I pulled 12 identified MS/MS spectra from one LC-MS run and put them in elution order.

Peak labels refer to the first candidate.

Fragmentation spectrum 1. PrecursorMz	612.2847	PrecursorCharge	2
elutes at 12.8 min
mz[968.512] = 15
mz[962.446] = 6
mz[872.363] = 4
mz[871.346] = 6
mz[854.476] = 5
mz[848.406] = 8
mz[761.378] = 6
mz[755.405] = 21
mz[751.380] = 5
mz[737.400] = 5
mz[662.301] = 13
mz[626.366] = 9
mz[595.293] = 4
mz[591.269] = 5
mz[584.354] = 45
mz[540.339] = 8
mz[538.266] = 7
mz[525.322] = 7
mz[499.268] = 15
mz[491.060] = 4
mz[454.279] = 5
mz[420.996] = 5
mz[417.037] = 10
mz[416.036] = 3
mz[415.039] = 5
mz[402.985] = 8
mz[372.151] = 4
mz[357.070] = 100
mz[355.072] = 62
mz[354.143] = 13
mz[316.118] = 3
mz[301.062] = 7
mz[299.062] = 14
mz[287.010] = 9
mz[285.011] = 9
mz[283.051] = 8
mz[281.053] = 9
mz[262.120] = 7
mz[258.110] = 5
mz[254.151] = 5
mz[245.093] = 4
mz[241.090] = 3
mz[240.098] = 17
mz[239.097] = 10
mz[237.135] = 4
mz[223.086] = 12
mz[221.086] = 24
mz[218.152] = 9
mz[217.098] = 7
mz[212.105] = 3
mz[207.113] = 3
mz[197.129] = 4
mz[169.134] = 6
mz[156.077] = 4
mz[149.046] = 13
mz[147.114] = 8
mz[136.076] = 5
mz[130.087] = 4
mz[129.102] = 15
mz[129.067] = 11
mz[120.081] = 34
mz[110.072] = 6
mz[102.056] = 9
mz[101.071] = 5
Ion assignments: 120.081 (immonium F) | 129.102 (y1-H2O) | 662.301 (y6) | 218.152 (y2) | 102.056 (immonium E) | 147.114 (y1) | 848.406 (y8) | 262.120 (b2) | 761.378 (y7) | 962.446 (y9) | 591.269 (y5) | 130.087 (y1-NH3) | 245.093 (b2-NH3)
What it could be:
#1 FNNSVAEDEAK	high
Chemical formula: C51H78N14O21
Explained intensity: 18%
Protein: Cytochrome c oxidase assembly factor 1 (COA1, P40452)
Measured neutral mass: 1222.555 Da

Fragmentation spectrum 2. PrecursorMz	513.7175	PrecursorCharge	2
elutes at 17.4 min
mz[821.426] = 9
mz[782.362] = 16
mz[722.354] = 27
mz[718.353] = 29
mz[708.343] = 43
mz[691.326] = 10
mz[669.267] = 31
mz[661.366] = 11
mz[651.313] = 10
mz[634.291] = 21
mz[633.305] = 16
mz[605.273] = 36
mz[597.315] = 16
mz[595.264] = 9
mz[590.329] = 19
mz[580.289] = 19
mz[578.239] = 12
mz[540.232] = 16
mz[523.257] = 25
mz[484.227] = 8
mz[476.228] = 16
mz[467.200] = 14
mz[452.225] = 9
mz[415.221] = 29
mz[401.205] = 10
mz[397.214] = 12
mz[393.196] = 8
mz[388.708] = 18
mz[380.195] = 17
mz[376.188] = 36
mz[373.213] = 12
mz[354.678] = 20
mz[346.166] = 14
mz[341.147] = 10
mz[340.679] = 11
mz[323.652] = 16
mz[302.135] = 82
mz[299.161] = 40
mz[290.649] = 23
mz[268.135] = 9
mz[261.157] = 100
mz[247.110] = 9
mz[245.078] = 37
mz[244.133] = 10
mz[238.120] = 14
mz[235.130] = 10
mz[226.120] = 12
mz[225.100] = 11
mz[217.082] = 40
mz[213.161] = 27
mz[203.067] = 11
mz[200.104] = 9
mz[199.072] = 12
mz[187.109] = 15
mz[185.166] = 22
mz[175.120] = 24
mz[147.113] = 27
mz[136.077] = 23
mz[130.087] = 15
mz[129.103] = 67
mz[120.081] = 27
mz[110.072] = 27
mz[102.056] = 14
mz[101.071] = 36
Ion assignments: 217.082 (a2) | 245.078 (b2) | 605.273 (y5-CH4SO) | 669.267 (y5) | 175.120 (y1) | 782.362 (y6) | 540.232 (y4) | 102.056 (immonium E) | 393.196 (y3)
What it could be:
#1 DEIEM[Oxidation]SMR	high
Chemical formula: C39H67N11O17S2
Explained intensity: 16%
Protein: L-lactate dehydrogenase (cytochrome) (CYB2, P00175)
Measured neutral mass: 1025.420 Da

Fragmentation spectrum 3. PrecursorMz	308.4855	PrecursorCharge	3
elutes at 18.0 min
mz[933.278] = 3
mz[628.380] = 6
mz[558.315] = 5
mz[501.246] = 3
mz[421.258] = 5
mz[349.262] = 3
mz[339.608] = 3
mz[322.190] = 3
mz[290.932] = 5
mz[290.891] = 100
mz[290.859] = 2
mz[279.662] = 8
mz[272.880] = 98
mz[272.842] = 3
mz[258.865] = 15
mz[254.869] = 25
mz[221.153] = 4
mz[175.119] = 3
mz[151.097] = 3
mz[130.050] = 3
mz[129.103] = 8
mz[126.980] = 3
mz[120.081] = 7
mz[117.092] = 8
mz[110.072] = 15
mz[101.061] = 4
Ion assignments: 110.072 (immonium H) | 279.662 (y4^2) | 120.081 (immonium F) | 421.258 (y3) | 558.315 (y4) | 175.119 (y1) | 322.190 (y2)
What it could be:
#1 SDYHVFR	high
Chemical formula: C42H58N12O12
Explained intensity: 14%
Protein: Eukaryotic translation initiation factor 4E (CDC33, P07260)
Measured neutral mass: 922.435 Da

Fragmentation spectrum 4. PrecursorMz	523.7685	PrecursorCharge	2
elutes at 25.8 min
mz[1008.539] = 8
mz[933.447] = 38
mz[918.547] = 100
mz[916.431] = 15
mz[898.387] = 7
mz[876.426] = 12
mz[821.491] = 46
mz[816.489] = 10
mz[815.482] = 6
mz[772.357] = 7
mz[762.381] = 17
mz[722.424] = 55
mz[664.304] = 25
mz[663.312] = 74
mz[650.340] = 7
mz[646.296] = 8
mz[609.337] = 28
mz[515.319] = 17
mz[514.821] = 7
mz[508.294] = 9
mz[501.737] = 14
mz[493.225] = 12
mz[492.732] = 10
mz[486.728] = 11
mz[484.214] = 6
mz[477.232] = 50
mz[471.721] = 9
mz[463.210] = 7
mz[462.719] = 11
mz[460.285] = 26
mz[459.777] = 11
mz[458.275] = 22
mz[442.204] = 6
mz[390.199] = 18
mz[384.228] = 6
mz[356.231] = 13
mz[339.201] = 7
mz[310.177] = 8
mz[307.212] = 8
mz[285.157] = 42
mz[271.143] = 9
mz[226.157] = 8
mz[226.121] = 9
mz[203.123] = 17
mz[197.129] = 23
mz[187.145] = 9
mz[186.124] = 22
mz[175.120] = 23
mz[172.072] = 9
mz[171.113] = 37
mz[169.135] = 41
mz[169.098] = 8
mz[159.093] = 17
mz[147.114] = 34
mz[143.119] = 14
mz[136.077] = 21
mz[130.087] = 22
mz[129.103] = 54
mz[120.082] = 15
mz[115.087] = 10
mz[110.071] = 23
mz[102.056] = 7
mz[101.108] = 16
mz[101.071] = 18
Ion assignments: 663.312 (y5) | 129.103 (y1-H2O) | 477.232 (y4) | 285.157 (b3) | 933.447 (y8) | 171.113 (b2) | 147.114 (y1) | 130.087 (y1-NH3) | 390.199 (y3) | 762.381 (y6) | 159.093 (immonium W) | 101.108 (immonium K) | 143.119 (a2) | 356.231 (a4) | 876.426 (y7) | 271.143 (internal-GNV) | 102.056 (immonium E) | 384.228 (b4)
What it could be:
#1 LGNVWSNEK	very high
Chemical formula: C46H71N13O15
Explained intensity: 38%
Protein: Nuclear control of ATPase protein 2 (NCA2, Q12374)
Measured neutral mass: 1045.522 Da

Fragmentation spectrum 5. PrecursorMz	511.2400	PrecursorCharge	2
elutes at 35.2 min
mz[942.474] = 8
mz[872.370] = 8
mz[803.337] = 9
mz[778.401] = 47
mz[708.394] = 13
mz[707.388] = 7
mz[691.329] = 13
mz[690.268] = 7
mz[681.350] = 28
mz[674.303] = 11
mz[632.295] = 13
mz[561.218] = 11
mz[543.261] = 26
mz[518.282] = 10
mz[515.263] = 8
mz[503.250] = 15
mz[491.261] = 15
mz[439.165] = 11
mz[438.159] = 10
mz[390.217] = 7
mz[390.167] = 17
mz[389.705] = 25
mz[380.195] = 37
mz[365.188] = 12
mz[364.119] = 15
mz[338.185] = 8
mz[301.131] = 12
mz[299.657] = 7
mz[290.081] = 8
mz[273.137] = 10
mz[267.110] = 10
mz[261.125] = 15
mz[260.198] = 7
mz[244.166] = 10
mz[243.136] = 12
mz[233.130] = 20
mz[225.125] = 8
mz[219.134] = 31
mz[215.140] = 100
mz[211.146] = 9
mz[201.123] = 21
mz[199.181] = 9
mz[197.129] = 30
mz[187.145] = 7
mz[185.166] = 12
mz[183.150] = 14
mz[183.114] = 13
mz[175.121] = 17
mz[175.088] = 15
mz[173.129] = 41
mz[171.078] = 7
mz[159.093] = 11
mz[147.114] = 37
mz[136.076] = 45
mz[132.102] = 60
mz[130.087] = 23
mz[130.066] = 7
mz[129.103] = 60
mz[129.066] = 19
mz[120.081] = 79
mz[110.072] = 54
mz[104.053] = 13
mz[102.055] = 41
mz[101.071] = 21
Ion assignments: 215.140 (a2) | 132.102 (y1) | 110.072 (immonium H) | 136.076 (immonium Y) | 102.055 (immonium E) | 380.195 (b3) | 219.134 (y2) | 543.261 (b4) | 201.123 (y2-H2O) | 390.167 (y6^2) | 104.053 (immonium M) | 243.136 (b2) | 674.303 (b5) | 561.218 (internal-EHYM) | 803.337 (b6) | 225.125 (b2-H2O) | 872.370 (b7-H2O) | 515.263 (a4)
What it could be:
#1 IEHYMESI	very high
Chemical formula: C45H68N10O15S
Explained intensity: 39%
Protein: MIOREX complex component 12 (MRX12, P47084)
Measured neutral mass: 1020.465 Da
Probably mixed in: EIPYELEK [z=2] - 147.114 (y1) | 503.250 (b4) | 518.282 (y4) | 632.295 (b5) | 681.350 (y5) | 778.401 (y6)

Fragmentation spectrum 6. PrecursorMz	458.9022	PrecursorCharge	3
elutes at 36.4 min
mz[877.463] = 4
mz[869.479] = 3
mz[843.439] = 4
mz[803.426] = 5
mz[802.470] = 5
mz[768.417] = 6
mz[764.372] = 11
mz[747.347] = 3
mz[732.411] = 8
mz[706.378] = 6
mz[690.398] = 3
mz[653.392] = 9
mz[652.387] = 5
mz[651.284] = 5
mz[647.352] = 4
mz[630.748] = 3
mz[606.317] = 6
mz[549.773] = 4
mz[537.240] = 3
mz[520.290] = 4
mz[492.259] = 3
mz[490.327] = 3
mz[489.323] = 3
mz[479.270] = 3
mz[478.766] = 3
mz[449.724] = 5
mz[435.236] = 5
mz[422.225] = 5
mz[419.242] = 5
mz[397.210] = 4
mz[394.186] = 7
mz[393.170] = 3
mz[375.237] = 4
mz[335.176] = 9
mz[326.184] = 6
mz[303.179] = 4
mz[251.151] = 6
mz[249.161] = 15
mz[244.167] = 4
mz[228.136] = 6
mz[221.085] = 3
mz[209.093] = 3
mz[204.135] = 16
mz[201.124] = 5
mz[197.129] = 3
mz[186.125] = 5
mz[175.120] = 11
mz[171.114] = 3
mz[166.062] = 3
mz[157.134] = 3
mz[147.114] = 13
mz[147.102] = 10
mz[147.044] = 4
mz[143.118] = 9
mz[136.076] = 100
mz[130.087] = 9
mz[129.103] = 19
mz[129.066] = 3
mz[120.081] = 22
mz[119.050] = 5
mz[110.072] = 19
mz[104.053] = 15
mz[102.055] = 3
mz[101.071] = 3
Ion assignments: 136.076 (immonium Y) | 129.103 (y1-H2O) | 110.072 (immonium H) | 204.135 (y2) | 249.161 (a2) | 104.053 (immonium M) | 147.114 (y1) | 335.176 (y3) | 143.118 (internal-GL-CO) | 130.087 (y1-NH3) | 732.411 (y7) | 606.317 (y11^2) | 228.136 (internal-LN) | 186.125 (y2-H2O) | 435.236 (y8^2) | 549.773 (y10^2) | 869.479 (y8) | 492.259 (y9^2) | 171.114 (internal-GL)
What it could be:
#1 YLDNHGLNIMGK	very high
Chemical formula: C60H95N17O18S
Explained intensity: 54%
Protein: Large ribosomal subunit protein mL44 (MRPL3, P36516)
Measured neutral mass: 1373.685 Da

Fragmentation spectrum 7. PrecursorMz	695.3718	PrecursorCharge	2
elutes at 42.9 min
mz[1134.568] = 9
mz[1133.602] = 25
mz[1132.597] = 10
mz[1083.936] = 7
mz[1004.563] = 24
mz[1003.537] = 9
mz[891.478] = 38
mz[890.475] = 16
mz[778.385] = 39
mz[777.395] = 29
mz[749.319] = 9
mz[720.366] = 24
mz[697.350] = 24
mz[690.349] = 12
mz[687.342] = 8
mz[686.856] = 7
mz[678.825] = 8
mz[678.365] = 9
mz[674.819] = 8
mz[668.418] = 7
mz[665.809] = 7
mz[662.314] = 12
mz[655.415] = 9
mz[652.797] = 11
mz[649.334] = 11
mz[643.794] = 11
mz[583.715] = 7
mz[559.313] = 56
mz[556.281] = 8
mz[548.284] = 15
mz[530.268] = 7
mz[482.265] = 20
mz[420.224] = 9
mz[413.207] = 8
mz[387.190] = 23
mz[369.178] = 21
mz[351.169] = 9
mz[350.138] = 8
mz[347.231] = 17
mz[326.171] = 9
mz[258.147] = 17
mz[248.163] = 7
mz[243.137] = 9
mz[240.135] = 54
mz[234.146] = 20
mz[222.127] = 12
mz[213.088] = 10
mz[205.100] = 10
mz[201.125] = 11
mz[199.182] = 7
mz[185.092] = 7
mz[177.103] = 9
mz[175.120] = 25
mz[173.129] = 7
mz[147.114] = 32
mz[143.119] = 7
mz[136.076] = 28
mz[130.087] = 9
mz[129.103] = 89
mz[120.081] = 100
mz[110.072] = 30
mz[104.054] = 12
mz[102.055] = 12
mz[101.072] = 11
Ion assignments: 129.103 (y1-H2O) | 559.313 (y5) | 240.135 (b2-H2O) | 147.114 (y1) | 777.395 (y7) | 387.190 (b3) | 369.178 (b3-H2O) | 234.146 (y2) | 482.265 (b4-H2O) | 258.147 (b2) | 347.231 (y3) | 890.475 (y8) | 102.055 (a1) | 690.349 (y6) | 104.054 (immonium M) | 1132.597 (y10) | 326.171 (internal-PDL) | 130.087 (y1-NH3) | 413.207 (internal-PDLS) | 686.856 (precursor-NH3^2)
What it could be:
#1 EKEILSMPDLSK	very high
Chemical formula: C60H104N14O21S
Explained intensity: 42%
Protein: Succinate dehydrogenase assembly factor 2, mitochondrial (SDH5, Q08230)
Measured neutral mass: 1388.729 Da

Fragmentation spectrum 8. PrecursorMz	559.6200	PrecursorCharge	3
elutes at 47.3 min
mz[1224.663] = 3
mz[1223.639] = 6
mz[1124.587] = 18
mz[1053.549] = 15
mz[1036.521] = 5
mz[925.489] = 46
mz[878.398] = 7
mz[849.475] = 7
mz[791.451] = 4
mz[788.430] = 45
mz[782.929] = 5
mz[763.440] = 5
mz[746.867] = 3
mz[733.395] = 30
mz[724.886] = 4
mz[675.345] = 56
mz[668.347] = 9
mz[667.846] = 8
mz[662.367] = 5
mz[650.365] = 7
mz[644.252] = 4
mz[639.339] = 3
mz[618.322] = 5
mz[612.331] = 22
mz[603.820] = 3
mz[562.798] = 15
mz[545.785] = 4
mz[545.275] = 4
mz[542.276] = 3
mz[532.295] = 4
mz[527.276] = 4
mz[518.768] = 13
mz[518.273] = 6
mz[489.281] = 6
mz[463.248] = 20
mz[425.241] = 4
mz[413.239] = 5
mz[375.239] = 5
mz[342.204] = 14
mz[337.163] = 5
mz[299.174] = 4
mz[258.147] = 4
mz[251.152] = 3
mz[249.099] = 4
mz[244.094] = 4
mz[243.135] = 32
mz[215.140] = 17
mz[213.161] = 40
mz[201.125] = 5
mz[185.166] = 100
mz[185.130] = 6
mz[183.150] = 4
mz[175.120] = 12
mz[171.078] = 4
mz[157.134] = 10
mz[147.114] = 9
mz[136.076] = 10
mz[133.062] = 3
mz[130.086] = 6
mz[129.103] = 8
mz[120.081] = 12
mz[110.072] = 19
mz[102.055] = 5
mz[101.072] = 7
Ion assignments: 110.072 (immonium H) | 120.081 (immonium F) | 157.134 (a2) | 136.076 (immonium Y) | 147.114 (y1) | 129.103 (y1-H2O) | 849.475 (y7) | 185.130 (b2) | 130.086 (y1-NH3) | 102.055 (immonium E) | 425.241 (y7^2) | 258.147 (y2-H2O) | 542.276 (y9-H2O^2) | 639.339 (y5) | 746.867 (y12^2)
What it could be:
#1 IAPM[Oxidation]FDHPLSLYEK	high
Chemical formula: C78H117N17O22S
Explained intensity: 14%
Protein: Cytochrome B pre-mRNA-processing protein 2 (CBP2, P03874)
Measured neutral mass: 1675.838 Da

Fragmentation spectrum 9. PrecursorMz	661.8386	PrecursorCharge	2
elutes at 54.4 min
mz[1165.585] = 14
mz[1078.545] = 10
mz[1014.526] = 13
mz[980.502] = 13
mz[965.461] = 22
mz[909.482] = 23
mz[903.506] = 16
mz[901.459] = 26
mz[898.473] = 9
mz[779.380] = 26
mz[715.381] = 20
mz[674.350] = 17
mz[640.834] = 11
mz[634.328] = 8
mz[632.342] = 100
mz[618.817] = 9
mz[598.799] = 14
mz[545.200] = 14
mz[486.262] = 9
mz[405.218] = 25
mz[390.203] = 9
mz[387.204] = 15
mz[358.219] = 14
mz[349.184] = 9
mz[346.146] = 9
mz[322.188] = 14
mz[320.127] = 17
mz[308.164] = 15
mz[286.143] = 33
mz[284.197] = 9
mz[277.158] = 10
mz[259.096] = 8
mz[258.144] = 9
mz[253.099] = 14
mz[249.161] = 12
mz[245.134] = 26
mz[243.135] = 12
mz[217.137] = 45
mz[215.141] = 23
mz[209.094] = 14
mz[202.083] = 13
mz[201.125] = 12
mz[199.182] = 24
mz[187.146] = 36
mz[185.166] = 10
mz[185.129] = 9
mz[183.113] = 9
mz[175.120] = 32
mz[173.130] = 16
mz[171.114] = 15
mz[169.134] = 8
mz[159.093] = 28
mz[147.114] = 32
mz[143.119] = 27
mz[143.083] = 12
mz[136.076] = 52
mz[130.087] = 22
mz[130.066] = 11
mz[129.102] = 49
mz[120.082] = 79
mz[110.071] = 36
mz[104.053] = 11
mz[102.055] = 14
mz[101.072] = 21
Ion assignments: 632.342 (y6) | 217.137 (a2) | 286.143 (internal-PST) | 175.120 (y1) | 159.093 (immonium W) | 245.134 (b2) | 901.459 (y8-CH4SO) | 779.380 (y7) | 965.461 (y8) | 715.381 (y7-CH4SO) | 308.164 (y6-NH3^2) | 358.219 (b3) | 104.053 (immonium M) | 1078.545 (y9)
What it could be:
#1 MLLWM[Oxidation]PSTTAR	very high
Chemical formula: C58H95N15O16S2
Explained intensity: 32%
Protein: Mitochondrial transcription factor 1 (MTF1, P14908)
Measured neutral mass: 1321.663 Da

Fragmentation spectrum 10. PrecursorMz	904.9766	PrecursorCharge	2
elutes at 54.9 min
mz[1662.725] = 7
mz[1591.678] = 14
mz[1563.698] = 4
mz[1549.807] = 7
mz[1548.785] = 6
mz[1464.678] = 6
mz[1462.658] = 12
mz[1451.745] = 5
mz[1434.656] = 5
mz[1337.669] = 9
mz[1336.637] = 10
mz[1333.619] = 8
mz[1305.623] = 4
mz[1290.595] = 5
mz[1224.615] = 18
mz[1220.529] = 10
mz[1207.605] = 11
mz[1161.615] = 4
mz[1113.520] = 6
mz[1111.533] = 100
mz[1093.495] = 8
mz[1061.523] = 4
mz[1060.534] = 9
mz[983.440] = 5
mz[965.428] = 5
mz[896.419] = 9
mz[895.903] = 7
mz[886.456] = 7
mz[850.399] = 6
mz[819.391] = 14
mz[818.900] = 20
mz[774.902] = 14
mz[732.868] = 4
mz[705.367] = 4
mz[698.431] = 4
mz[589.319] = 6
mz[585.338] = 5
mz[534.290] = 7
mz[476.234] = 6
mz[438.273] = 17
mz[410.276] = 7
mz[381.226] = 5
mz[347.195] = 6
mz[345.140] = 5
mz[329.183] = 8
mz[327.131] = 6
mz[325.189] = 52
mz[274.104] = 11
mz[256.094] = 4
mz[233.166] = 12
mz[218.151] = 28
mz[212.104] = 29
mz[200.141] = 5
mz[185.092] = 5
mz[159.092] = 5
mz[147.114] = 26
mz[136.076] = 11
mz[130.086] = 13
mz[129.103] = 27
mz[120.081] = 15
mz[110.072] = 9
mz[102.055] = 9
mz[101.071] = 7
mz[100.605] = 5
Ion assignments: 1111.533 (y10) | 325.189 (internal-PNL) | 129.103 (y1-H2O) | 147.114 (y1) | 1224.615 (y11) | 438.273 (internal-PNLL) | 120.081 (immonium F) | 774.902 (y14^2) | 130.086 (y1-NH3) | 233.166 (a2) | 136.076 (immonium Y) | 274.104 (internal-ESG) | 102.055 (immonium E) | 534.290 (y5) | 1548.785 (y14) | 585.338 (b5) | 1451.745 (y13) | 698.431 (b6) | 256.094 (internal-ESG-H2O)
What it could be:
#1 LFPNLLPSTYESGKDK	high
Chemical formula: C83H129N19O26
Explained intensity: 49%
Protein: Mitochondrial distribution and morphology protein 38 (MDM38, Q08179)
Measured neutral mass: 1807.939 Da

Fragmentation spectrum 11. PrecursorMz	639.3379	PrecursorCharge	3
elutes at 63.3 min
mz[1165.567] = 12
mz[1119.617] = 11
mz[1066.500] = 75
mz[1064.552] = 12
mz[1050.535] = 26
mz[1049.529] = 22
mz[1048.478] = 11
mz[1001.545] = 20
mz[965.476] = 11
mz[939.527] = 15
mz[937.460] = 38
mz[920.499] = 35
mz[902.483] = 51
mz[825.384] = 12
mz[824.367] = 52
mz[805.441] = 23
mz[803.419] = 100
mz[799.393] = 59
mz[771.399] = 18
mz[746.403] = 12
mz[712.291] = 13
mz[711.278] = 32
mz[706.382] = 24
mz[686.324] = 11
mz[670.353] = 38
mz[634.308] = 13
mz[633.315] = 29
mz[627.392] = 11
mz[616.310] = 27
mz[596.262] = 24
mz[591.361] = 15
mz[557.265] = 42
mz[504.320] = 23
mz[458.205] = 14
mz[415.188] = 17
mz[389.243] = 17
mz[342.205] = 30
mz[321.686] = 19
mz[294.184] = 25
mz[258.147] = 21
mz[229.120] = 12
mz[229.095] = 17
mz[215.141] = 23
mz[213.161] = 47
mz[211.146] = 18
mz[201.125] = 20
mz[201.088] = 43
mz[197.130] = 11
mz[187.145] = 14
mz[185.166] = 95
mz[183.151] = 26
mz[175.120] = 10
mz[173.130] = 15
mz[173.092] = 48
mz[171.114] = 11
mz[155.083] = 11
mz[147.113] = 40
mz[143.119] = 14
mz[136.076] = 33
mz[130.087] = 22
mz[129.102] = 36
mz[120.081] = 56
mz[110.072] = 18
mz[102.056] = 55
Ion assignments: 803.419 (y7) | 102.056 (immonium E) | 902.483 (y8) | 173.092 (a2) | 201.088 (b2) | 147.113 (y1) | 129.102 (y1-H2O) | 633.315 (y5) | 130.087 (y1-NH3) | 258.147 (y2-H2O) | 1001.545 (y9) | 389.243 (y3) | 746.403 (y6)
What it could be:
#1 AELSGLNTEVVGIEDIEK	high
Chemical formula: C82H138N20O32
Explained intensity: 28%
Protein: Small ribosomal subunit protein uS15m (MRPS28, P21771)
Measured neutral mass: 1914.992 Da

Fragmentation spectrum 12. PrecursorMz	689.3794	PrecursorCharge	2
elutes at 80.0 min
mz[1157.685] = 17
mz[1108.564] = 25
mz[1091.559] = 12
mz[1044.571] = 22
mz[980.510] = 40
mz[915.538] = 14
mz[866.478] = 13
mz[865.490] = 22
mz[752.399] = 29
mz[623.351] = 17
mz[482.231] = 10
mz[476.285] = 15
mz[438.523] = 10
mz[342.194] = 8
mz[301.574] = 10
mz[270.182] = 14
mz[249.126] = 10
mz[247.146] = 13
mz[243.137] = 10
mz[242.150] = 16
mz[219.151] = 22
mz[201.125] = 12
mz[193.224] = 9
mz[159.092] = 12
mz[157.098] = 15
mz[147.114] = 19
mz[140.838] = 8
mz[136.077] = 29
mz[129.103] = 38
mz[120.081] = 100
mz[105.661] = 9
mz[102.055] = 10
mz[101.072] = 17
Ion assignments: 120.081 (immonium F) | 980.510 (y8) | 129.103 (a2) | 752.399 (y6) | 1108.564 (y9) | 865.490 (y7) | 623.351 (y5) | 101.072 (immonium Q) | 242.150 (internal-LQ) | 157.098 (b2) | 476.285 (y4) | 270.182 (b3) | 201.125 (internal-SI) | 102.055 (immonium E) | 243.137 (internal-LE)
What it could be:
#1 GVLQDLEFSITR	high
Chemical formula: C61H100N16O20
Explained intensity: 61%
Protein: Mitochondrial inner membrane magnesium transporter MFM1 (MFM1, Q02783)
Measured neutral mass: 1376.744 Da

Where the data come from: Organism(s): Saccharomyces cerevisiae. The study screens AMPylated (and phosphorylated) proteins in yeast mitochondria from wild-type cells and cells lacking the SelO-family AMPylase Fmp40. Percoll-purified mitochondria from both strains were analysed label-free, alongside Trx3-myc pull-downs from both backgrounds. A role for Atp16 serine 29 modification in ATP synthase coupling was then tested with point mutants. Conditions of this sample: material: mitochondria; genotype: fmp40 deletion; method: Orbitrap Exploris 480, DDA positive mode. Peptides were produced with trypsin as the protease. Fragmentation was carried out by HCD.